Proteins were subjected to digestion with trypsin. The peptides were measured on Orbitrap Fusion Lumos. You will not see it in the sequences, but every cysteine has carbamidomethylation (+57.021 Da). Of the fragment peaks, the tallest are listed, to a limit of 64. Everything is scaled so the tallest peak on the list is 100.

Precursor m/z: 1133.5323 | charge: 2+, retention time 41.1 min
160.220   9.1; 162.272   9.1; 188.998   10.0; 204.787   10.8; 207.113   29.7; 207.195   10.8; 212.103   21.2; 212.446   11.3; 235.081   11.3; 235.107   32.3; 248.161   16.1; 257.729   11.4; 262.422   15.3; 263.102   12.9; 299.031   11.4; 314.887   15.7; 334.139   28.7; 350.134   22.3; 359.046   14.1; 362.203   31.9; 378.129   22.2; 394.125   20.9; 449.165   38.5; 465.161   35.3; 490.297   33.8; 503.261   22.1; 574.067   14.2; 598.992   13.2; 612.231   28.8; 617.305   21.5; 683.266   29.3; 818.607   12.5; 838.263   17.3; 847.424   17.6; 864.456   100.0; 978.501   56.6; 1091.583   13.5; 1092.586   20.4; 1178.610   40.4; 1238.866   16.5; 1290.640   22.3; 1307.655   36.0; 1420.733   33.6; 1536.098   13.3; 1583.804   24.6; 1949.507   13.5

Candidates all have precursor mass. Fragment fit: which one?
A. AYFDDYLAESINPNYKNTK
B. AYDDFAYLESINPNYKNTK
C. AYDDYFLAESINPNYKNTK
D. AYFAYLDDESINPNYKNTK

Best fit: B
Matched ions (b and y): 10 for A, 15 for B, 11 for C and 9 for D.

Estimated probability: 99%
Ion assignments:
a_2 207.113
internal NP 212.103
b_2 235.107
y_2 248.161
internal DF 263.102
internal DFA 334.139
b_3 350.134
y_3 362.203
internal DDF 378.129
internal YDD 394.125
internal DDFA 449.165
b_4 465.161
y_4 490.297
internal PNYK 503.261
b_5 612.231
internal PNYKN 617.305
b_6 683.266
y_7-17 847.424
y_7 864.456
y_8 978.501
y_9 1091.583
y_10 1178.610
y_11-17 1290.640
y_11 1307.655
y_12 1420.733
y_13 1583.804